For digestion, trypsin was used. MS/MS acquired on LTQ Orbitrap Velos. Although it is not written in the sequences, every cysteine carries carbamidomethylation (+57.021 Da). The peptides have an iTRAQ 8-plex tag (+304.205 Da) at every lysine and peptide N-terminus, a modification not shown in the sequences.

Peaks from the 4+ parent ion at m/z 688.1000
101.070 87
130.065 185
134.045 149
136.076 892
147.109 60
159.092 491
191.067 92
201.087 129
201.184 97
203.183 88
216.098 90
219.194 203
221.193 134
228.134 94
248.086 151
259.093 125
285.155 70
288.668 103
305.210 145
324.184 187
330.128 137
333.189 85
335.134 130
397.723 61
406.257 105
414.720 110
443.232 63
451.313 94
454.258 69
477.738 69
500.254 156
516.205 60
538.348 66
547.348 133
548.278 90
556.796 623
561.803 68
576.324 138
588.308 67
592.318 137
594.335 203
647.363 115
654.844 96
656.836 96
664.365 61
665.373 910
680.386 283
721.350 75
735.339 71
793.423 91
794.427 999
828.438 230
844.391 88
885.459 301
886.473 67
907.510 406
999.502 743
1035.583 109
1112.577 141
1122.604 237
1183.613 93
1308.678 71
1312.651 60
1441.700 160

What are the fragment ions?
101.07  imm Q
134.05  y1
136.08  imm Y
159.09  imm W
191.07  y2
201.09  int. AE
216.10  int. SQ
228.13  int. NL
248.09  y3
259.09  int. EE
285.16  int. GNL
305.21  cleaved tag
330.13  int. AEE
335.13  int. YGN
397.72  y5++
406.26  b1
454.26  y6++
516.21  int. AEEW
547.35  int. NK
561.80  y8++
576.32  b3-H2O
594.34  b3
647.36  b4-H2O
654.84  y9++
665.37  b4
680.39  y4
794.43  y5
828.44  b5
885.46  b6
907.51  y6
999.50  b7
1035.58  y7
1112.58  b8
1122.60  y8
1183.61  b9
1308.68  y9
1312.65  b10
1441.70  b11

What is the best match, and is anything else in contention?
TSTAYGNLAEEWSQINKGGD
Chance of being right: 0.99